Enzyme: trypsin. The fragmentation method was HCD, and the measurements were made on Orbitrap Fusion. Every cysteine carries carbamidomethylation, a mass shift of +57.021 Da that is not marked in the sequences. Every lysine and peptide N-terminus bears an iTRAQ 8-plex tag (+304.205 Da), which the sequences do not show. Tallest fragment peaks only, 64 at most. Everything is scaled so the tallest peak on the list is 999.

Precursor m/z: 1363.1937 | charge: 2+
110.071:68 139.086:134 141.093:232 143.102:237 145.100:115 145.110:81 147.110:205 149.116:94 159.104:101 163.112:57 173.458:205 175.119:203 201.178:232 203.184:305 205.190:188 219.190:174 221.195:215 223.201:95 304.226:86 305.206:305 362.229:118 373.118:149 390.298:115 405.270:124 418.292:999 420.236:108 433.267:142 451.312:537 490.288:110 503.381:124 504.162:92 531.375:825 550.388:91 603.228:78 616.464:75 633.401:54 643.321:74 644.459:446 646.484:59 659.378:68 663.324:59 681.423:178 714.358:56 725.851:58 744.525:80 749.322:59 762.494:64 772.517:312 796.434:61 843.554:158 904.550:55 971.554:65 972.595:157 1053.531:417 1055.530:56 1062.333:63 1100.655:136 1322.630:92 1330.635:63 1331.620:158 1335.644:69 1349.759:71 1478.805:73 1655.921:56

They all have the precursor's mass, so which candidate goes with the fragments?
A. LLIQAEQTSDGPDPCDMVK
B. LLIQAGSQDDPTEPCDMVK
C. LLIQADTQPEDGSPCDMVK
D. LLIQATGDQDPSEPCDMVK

A fits best.

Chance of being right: 99%
Explained peaks:
390.298: a1
418.292: b1
451.312: y1
503.381: a2
531.375: b2
550.388: y2
616.464: a3
644.459: b3
681.423: y3
744.525: a4
772.517: b4
843.554: b5
972.595: b6
1053.531: y6
1100.655: b7
1322.630: y9